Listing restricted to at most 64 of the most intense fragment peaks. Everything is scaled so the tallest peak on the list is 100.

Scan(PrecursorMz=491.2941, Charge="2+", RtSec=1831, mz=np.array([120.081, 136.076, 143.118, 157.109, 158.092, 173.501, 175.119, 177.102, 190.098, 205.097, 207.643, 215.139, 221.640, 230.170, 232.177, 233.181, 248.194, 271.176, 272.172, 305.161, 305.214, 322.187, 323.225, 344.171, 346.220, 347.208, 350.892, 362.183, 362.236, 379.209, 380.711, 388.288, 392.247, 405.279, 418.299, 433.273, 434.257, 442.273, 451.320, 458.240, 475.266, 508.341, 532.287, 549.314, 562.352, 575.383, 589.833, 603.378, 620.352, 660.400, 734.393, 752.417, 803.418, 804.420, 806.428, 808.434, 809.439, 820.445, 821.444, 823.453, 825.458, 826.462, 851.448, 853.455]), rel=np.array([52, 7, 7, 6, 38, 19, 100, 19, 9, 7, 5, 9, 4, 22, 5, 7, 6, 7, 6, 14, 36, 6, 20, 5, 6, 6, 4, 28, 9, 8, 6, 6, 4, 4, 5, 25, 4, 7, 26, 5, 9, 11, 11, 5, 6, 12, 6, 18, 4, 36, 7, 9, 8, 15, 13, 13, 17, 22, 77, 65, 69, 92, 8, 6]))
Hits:
* (+304.21)-GAGLGFR (0.75)
* (+304.21)-GAGIGFR (0.20)
The sequence fits with Ile and with Leu.
Fragment matches (top candidate):
ion	m/z
imm F	120.081
y1-H2O	157.109
y1-NH3	158.092
y1	175.119
y2-NH3	305.161
whole tag	305.214
y2	322.187
y3-NH3	362.183
b1	362.236
y3	379.209
a2	405.279
b2	433.273
y4-NH3	475.266
y5-NH3	532.287
y5	549.314
a4	575.383
b4	603.378
y6	620.352
b5	660.400

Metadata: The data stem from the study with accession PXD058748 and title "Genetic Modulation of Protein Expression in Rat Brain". The biological material was derived from Rattus norvegicus. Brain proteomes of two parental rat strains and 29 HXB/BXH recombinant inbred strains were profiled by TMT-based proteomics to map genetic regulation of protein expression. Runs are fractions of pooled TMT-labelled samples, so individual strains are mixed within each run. Sample conditions: material: whole brain. Proteolytic enzyme: trypsin. Spectra from Orbitrap Fusion, fragmentation method HCD.